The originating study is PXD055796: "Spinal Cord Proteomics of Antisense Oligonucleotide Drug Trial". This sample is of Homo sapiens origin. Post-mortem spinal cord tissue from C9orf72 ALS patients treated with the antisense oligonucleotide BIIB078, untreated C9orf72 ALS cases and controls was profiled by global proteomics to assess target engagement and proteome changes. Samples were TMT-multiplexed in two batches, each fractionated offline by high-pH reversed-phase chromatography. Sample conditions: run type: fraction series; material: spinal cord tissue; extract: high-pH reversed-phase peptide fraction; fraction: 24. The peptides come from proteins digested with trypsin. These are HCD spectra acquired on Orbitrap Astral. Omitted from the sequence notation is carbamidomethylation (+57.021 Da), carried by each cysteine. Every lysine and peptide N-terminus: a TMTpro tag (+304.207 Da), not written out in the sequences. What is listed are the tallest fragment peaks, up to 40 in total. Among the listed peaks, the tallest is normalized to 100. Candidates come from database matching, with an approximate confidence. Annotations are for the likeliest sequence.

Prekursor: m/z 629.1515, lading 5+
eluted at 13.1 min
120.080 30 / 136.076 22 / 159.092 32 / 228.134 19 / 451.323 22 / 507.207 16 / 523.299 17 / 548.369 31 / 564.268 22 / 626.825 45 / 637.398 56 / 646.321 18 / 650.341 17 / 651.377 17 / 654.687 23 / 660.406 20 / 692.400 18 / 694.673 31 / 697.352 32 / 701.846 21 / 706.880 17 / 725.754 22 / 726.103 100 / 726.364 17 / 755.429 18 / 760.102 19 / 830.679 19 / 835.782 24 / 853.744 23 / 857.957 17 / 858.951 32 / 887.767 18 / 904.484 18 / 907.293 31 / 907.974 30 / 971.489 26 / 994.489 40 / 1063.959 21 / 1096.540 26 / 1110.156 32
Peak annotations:
  637.398 y2
  159.092 Imm-W
  451.323 y1
  660.406 b4
First choice: AGQVVTIWAAGAGATHSPPTDLVWK [low]